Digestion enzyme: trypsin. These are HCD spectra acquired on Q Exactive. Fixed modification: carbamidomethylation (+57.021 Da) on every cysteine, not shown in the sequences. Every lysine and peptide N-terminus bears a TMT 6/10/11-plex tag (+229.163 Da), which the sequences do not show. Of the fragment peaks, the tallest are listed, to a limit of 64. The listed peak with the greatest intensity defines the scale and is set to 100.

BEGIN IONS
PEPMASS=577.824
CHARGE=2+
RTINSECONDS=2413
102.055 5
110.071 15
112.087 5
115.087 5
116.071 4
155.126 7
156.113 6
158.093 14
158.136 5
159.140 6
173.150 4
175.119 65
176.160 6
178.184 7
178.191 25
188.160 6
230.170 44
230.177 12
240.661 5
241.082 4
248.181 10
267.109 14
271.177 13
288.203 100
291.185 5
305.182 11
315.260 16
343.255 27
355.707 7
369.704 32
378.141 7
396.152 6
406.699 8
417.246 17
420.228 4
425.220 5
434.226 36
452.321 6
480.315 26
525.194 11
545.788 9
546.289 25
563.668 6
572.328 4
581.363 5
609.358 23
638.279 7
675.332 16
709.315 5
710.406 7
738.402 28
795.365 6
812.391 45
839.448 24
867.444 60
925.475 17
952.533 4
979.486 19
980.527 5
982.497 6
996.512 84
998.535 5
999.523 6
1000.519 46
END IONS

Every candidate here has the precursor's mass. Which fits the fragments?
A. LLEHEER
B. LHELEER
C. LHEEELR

Chosen: C (LHEEELR). Count the b and y ions that match: 5 for A, 9 for B and 15 for C.

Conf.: 99%
Annotation:
102.055: immonium E
110.071: immonium H
112.087: immonium R-NH3
158.093: y1-NH3
175.119: y1
230.170: intact tag
267.109: HE internal
271.177: y2-NH3
288.203: y2
315.260: a1
343.255: b1
369.704: b4++
378.141: HEE-H2O internal
396.152: HEE internal
406.699: y6++
417.246: y3
425.220: b5-H2O++
434.226: b5++
452.321: a2
480.315: b2
525.194: HEEE internal
546.289: y4
581.363: a3
609.358: b3
675.332: y5
710.406: a4
738.402: b4
795.365: y6-NH3
812.391: y6
839.448: a5
867.444: b5
952.533: a6
980.527: b6